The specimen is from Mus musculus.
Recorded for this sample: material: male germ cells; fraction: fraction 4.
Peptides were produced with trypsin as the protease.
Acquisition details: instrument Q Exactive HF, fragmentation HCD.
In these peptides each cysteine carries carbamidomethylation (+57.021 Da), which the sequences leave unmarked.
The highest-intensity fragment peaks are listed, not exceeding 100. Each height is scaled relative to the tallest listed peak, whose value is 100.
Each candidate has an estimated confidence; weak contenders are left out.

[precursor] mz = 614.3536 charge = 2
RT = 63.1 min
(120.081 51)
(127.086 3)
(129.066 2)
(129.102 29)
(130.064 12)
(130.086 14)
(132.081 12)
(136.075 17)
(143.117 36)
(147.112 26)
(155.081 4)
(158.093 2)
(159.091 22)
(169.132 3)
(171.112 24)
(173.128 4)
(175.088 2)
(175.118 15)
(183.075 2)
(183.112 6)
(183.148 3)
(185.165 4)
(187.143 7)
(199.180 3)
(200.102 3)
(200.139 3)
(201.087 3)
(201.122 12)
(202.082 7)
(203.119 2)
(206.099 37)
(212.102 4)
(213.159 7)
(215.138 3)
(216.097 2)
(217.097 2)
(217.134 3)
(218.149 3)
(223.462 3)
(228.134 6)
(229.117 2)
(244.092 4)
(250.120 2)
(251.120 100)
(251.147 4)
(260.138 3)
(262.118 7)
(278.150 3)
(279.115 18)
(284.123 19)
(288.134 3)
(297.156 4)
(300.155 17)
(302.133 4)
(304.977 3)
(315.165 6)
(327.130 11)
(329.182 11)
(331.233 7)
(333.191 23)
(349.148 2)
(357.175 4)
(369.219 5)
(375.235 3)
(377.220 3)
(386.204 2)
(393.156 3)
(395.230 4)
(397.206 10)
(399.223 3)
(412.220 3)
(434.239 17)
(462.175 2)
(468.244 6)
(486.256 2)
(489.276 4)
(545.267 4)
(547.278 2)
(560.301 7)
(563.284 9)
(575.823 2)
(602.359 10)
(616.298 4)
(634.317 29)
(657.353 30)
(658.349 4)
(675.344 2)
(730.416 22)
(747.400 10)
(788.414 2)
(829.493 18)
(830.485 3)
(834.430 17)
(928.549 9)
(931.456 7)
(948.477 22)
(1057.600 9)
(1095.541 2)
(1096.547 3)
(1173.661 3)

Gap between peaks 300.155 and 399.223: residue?
Here the gap is 99.068, a match for valine (V) with its residue mass of 99.068.

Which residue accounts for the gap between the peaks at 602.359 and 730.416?
That is a gap of 128.057, so it matches glutamine (Q) (residue mass 128.059).

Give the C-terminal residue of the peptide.
Arginine, i.e. R.

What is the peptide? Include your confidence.
GIEVVQLNLSR
Assignment confidence: very strong, 99%

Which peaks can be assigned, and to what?
143.12: a2; 158.09: y1-17; 171.11: b2; 175.12: y1; 300.16: b3; 375.24: y3; 399.22: b4; 489.28: y4; 602.36: y5; 730.42: y6; 829.49: y7; 928.55: y8; 1057.60: y9

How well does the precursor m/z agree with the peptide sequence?
The mass error is -4.6 ppm, as the calculated m/z is 614.3564.